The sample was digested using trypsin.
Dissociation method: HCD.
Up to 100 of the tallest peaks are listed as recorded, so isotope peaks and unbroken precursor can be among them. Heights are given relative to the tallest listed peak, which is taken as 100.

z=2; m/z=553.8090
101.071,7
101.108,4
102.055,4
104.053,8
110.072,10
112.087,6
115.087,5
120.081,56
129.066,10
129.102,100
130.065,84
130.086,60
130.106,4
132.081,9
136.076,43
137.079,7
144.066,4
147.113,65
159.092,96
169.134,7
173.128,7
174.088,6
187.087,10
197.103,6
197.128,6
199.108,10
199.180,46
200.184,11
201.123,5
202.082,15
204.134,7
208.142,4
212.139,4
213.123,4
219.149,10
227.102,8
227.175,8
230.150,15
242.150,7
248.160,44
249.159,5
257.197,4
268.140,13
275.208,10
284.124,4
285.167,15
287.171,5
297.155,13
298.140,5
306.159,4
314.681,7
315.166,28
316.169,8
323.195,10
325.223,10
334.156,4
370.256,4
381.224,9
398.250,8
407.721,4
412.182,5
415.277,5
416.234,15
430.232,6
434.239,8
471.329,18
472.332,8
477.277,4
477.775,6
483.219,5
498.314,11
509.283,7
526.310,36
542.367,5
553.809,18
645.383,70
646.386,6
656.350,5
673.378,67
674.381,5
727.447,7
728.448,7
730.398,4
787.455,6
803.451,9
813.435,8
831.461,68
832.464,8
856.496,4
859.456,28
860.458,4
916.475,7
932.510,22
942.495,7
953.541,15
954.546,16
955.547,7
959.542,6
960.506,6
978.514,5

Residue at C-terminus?
Lysine, K.

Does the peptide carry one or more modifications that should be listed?
No modification to report.

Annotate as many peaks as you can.
y1 +K: 147.113
y2 +T: 248.160
y3 +W: 434.239
b2 +AG: 129.066
b3 +R: 285.167
b4 +L: 398.250
b5 +Q: 526.310
b6 +F: 673.378
b7 +W: 859.456
b7^2: 430.232
b8 +T: 960.506
y1-H2O: 129.102
y1-NH3: 130.086
y2-H2O: 230.150
y3-H2O: 416.234
b3-NH3: 268.140
b4-NH3: 381.224
b5-NH3: 509.283
b6-NH3: 656.350
b8-H2O: 942.495
a2: 101.071
a4: 370.256
a5: 498.314
a6: 645.383
a7: 831.461
a8: 932.510
p^2: 553.809
Imm-K: 101.108
Imm-R-NH3: 112.087
Imm-F: 120.081
Imm-W: 159.092
y1-H2O 13C: 130.106
a6 13C: 646.386
b6 13C: 674.381
a7 13C: 832.464
b7 13C: 860.458

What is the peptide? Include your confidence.
AGRLQFWTK (almost certain)
Probable second peptide in the scan: LINSLYPEGQAPVKK/3 at m/z 552.98, with b2 227.175, y2 275.208, y4 471.329, y5 542.367, y7 727.447, y9 953.541